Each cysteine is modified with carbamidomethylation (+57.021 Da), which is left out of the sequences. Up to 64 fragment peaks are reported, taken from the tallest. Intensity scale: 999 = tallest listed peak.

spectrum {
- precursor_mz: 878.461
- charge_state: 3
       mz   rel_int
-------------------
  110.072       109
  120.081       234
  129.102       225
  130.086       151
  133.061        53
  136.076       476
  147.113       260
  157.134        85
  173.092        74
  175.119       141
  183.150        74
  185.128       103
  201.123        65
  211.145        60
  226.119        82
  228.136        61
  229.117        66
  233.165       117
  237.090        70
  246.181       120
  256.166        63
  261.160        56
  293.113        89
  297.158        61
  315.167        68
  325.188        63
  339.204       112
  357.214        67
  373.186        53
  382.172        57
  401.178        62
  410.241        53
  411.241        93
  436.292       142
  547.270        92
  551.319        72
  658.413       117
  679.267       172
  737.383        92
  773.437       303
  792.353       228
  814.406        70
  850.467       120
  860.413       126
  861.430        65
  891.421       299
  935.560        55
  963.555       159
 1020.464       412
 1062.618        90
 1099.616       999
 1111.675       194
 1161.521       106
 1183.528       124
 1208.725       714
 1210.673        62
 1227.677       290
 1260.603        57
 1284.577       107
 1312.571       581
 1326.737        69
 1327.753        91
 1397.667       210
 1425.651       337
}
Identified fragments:
- y1-H2O, 129.102
- y1-NH3, 130.086
- imm Y, 136.076
- y1, 147.113
- int LP-CO, 183.150
- int DI-CO, 201.123
- int LP, 211.145
- int DI, 229.117
- y2, 246.181
- int EY, 293.113
- int LKN(deam), 357.214
- a3, 373.186
- b3, 401.178
- int PPLK, 436.292
- int PPLKN(deam), 551.319
- y6, 658.413
- b5, 679.267
- y7, 773.437
- b6, 792.353
- b7, 891.421
- b8, 1020.464
- y10, 1111.675
- b9, 1183.528
- y11, 1208.725
- a10, 1284.577
- b10, 1312.571
- a11, 1397.667
- b11, 1425.651
Best hit: REDYDIVEYELPPLKN(deam)GEILVK 98%
Modified residues: deamidation on N16
Molecular formula: C120H189N27O39
Explained intensity: 57%
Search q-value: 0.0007
Measured neutral mass: 2632.361 Da
Order not shown by the fragments: R1-D3, Y4-D5, P13-K15, G17-L20

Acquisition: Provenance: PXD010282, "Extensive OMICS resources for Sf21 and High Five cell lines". Species listed for the study: Spodoptera frugiperda and Trichoplusia ni. Experimental condition: strain: Sf21; material: cells; extract: tryptic peptides, high pH reversed-phase prefractionated; method: MaxQuant Andromeda peak list, HCD FTMS. Peptides were generated by digestion with trypsin. Charge deconvolution was applied to those fragments whose charge was readable.